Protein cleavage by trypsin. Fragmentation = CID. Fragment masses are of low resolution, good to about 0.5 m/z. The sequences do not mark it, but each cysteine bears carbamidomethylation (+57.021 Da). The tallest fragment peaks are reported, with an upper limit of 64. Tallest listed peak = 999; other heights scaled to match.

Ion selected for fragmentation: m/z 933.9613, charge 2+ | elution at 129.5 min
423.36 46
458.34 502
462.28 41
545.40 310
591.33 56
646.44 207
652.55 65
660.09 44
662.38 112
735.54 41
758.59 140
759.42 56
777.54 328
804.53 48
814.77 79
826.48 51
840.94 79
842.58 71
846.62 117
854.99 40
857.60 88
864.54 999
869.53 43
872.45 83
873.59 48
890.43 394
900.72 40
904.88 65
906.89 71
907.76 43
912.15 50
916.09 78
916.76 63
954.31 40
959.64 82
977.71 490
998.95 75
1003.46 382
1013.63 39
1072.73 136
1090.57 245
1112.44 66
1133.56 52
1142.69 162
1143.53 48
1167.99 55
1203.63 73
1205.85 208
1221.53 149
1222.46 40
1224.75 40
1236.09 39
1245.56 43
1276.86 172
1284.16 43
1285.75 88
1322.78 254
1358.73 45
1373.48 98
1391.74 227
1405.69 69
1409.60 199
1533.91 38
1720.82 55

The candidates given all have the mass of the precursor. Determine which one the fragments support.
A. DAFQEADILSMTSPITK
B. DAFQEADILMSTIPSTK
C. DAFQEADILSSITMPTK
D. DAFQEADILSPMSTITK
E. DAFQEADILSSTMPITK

Best fit: A

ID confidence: 99%
What each peak is: {"y4": 458.34, "b4": 462.28, "y5": 545.40, "b5": 591.33, "y6": 646.44, "b6": 662.38, "y14-H2O++": 758.59, "y7": 777.54, "y15++": 840.94, "y8-H2O": 846.62, "y8": 864.54, "b8-H2O": 872.45, "b8-H2O iso1": 873.59, "b8": 890.43, "y9-H2O": 959.64, "y9": 977.71, "b9": 1003.46, "y10-H2O or b10-H2O": 1072.73, "b10 or y10": 1090.57, "b11-H2O": 1203.63, "y11": 1205.85, "b11": 1221.53, "b11 iso1": 1222.46, "y12": 1276.86, "b12": 1322.78, "b13-H2O": 1391.74, "y13": 1405.69, "b13": 1409.60, "y14": 1533.91, "b16": 1720.82}